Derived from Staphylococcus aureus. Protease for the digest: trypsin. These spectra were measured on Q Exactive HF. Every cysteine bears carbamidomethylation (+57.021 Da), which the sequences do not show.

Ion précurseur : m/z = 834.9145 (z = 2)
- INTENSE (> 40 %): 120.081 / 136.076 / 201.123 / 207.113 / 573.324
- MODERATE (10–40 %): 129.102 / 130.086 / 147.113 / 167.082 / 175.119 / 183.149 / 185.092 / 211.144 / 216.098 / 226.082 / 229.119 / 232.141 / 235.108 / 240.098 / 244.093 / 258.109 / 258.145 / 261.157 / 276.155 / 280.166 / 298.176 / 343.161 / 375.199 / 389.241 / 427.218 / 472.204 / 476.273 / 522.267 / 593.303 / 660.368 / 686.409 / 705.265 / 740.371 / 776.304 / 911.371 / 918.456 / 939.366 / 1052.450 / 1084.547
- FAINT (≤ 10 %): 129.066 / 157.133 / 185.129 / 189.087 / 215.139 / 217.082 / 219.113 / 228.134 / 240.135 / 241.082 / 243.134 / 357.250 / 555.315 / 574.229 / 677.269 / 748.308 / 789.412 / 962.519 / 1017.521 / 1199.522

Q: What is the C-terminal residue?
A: K, lysine.

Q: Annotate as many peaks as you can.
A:
mz,ion
147.11,y1+ +K
261.16,y2+ +N
375.20,y3+ +N
522.27,y4+ +F
593.30,y5+ +A
740.37,y6+ +F
1084.55,y10+
229.12,b2+ +DI
343.16,b3+ +N
472.20,b4+ +E
129.10,y1-H2O+
130.09,y1-NH3+
201.12,a2+
240.14,int. SGI-H2O
258.15,int. SGI
120.08,imm(F)

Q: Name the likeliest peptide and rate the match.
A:
  DINEISSGIFAFNNK - firm, 99%

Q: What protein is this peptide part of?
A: Bifunctional protein GlmU (glmU, Q99WA4), residues 164 to 178.

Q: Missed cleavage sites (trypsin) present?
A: Missed cleavages: none.